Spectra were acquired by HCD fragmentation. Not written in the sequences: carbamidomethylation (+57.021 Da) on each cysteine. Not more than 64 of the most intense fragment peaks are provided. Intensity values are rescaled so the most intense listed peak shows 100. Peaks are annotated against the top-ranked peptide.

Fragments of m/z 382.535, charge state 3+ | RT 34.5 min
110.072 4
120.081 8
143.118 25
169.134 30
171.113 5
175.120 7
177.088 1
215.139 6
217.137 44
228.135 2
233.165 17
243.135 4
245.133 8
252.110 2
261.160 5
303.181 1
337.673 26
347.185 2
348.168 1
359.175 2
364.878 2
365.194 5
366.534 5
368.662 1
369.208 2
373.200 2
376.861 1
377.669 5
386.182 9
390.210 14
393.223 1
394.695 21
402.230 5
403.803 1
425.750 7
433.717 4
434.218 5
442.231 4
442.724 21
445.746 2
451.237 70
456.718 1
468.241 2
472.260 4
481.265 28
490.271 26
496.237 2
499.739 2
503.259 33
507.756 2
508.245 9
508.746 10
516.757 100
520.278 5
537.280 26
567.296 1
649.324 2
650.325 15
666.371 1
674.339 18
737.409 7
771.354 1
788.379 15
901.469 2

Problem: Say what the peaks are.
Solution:
- y1, 175.12
- y2, 303.18
- y3, 390.21
- y4, 537.28
- y5, 674.34
- y5++, 337.67
- y6, 788.38
- y6++, 394.70
- y7, 901.47
- y7++, 451.24
- y8++, 516.76
- b2, 245.13
- b4, 472.26
- y6-NH3, 771.35
- y6-NH3++, 386.18
- y7-H2O++, 442.23
- y7-NH3++, 442.72
- y8-H2O++, 507.76
- y8-NH3++, 508.25
- a2, 217.14
- p-NH3+++, 376.86
- int LN, 228.14
- int NH, 252.11
- int MLN, 359.18
- int LNH, 365.19
- int MLNH, 496.24
- immonium H, 110.07
- immonium F, 120.08
- y8-NH3++ M+1, 508.75

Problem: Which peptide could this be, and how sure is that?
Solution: IMLNHFSQR
Assignment confidence: 0.99